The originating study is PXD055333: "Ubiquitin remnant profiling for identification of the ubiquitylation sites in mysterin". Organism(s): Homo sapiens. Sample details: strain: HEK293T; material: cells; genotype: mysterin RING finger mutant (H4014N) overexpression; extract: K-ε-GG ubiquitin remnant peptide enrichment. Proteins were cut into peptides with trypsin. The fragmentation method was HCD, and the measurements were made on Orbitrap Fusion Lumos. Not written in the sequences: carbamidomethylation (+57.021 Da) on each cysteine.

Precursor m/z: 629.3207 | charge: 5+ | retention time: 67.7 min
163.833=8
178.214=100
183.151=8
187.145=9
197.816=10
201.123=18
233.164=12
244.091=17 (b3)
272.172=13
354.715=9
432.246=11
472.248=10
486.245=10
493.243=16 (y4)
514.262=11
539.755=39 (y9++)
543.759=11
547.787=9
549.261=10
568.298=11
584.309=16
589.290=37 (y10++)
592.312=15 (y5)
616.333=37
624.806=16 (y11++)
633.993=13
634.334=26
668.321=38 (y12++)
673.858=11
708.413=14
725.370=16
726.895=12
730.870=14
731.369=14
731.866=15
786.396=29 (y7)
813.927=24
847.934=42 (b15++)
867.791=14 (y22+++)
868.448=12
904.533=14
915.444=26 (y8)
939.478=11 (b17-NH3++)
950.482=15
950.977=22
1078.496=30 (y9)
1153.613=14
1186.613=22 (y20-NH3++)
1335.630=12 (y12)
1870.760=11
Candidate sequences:
- GADINAPDK(gg)HHITPLLSAVYEGHVSCVK (confidence 0.90)
Chemical formula: C137H216N40O43S; Calculated mass: 3141.5666 Da; Precursor error: +0.2 ppm; Backbone bonds with an ion: 11 of 27; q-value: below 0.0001; Species: Homo sapiens